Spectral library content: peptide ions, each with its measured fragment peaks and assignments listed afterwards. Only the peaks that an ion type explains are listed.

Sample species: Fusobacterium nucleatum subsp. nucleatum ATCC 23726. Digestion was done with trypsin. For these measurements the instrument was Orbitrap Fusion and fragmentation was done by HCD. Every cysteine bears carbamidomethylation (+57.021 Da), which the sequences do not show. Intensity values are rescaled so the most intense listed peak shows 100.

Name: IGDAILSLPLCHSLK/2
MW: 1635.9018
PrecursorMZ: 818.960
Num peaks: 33
147.113 17 y1+
157.134 11 internal AI-CO
171.113 9 b2+
173.129 12 internal LS-CO
185.128 16 internal AI
187.072 8 internal DA
199.181 16 internal IL-CO
201.124 16 internal LS
227.176 16 internal IL
244.093 44 internal GDA
286.140 64 b3+
298.213 10 internal AIL
300.156 25 internal DAI
329.183 49 a4+
347.229 10 y3+
357.178 77 b4+
371.176 11 internal PLC
413.240 10 internal DAIL
442.267 32 a5+
466.277 7 y4-H2O+
470.262 23 b5+
484.288 27 y4+
508.235 9 internal PLCH
595.267 14 internal PLCHS
644.320 23 y5+
680.356 7 b13-H2O++
708.351 22 internal PLCHSL
836.448 10 y7-H2O+
854.457 100 y7+
967.542 18 y8+
1054.573 60 y9+
1167.656 47 y10+
1280.738 6 y11+
Est. probability: 99%

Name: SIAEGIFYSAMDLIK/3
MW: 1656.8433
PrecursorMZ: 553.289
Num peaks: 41
147.113 15 y1+
159.077 6 internal SA
173.092 11 internal AE-CO
173.129 100 a2+
187.072 5 internal EG
201.087 24 internal AE
201.124 24 b2+
223.108 5 internal YS-CO
229.119 6 internal DL
233.093 4 internal YS-H2O
247.075 14 internal MD
251.103 4 internal YS
254.151 9 b3-H2O+
258.109 43 internal AEG
260.197 17 y2+
272.161 8 b3+
282.145 4 internal EGI-H2O
283.145 11 internal FY-CO
300.156 6 internal EGI
311.140 5 internal FY
318.113 22 internal AMD
318.182 3 internal GIF
360.159 17 internal MDL
371.194 7 internal IAEG
373.282 14 y3+
383.194 5 b4-H2O+
398.171 3 internal FYS
405.145 24 internal SAMD
430.230 4 a5+
431.197 9 internal AMDL
440.215 23 b5-H2O+
458.226 8 b5+
488.309 17 y4+
543.315 7 a6+
571.311 5 b6+
619.350 22 y5+
690.387 25 y6+
777.419 49 y7+
922.471 4 y8-H2O+
940.482 18 y8+
1087.550 9 y9+
Est. probability: 99%

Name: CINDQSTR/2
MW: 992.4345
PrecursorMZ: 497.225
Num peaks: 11
133.043 23 a1+
175.119 15 y1+
274.123 9 b2+
363.198 12 y3+
474.226 9 y4-NH3+
491.258 46 y4+
606.286 17 y5+
701.255 14 b6-NH3+
703.301 17 y6-NH3+
720.329 100 y6+
833.413 18 y7+
Est. probability: 99%

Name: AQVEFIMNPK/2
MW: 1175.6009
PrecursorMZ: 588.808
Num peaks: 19
120.081 18 imm(F)
129.102 44 y1-H2O+
130.086 12 y1-NH3+
147.113 31 y1+
183.077 49 b2-NH3+
200.103 100 b2+
226.155 14 y2-H2O+
244.166 65 y2+
299.172 10 b3+
341.183 20 y3-NH3+
358.209 32 y3+
376.188 22 internal VEF
390.203 13 internal EFI
472.223 10 y4-NH3+
489.251 22 y4+
602.334 16 y5+
749.403 24 y6+
878.446 24 y7+
977.514 21 y8+
Est. probability: 99%